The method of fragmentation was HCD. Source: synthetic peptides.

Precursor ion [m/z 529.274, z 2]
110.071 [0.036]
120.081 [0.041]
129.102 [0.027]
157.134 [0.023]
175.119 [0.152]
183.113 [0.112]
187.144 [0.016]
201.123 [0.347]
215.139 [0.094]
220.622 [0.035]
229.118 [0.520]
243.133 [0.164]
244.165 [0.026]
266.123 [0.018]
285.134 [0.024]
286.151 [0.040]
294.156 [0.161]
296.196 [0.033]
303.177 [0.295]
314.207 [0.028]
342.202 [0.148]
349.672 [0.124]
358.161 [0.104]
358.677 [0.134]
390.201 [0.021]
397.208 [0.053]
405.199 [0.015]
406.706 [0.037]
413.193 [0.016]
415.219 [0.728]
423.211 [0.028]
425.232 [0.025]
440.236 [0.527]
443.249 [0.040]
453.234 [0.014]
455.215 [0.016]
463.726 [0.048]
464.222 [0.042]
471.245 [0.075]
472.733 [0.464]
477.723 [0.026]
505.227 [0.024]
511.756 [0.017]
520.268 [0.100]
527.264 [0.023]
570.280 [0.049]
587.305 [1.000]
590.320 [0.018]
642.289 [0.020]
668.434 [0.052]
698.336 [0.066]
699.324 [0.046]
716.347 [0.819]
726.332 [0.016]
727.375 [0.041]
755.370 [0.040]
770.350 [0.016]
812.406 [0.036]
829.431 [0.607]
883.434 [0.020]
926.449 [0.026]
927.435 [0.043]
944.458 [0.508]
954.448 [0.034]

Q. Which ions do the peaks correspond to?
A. y1 = 175.119, y2 = 303.177, y3 = 440.236, y4 = 587.305, y4^2 = 294.156, y5 = 716.347, y5^2 = 358.677, y6 = 829.431, y6^2 = 415.219, y7 = 944.458, y7^2 = 472.733, b2 = 229.118, b3 = 342.202, b4 = 471.245, b6 = 755.370, b7 = 883.434, y2-17 = 286.151, y3-17 = 423.211, y4-17 = 570.280, y5-18 = 698.336, y5-17 = 699.324, y5-18^2 = 349.672, y6-17 = 812.406, y6-17^2 = 406.706, y7-18 = 926.449, y7-17 = 927.435, y7-18^2 = 463.726, y7-17^2 = 464.222, b4-18 = 453.234, a2 = 201.123, a3 = 314.207, a4 = 443.249, a6 = 727.375, prec-18^2 = 520.268, int LE-28 = 215.139, int LE = 243.133, int HQ = 266.123, int FH = 285.134, int DLE = 358.161, int LEF = 390.201, int FHQ = 413.193, int DLEF = 505.227, int LEFH = 527.264, immonium H = 110.071, immonium F = 120.081

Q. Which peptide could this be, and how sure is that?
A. LDLEFHQR - very high, 99%

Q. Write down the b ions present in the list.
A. b2, b3, b4, b6 and b7.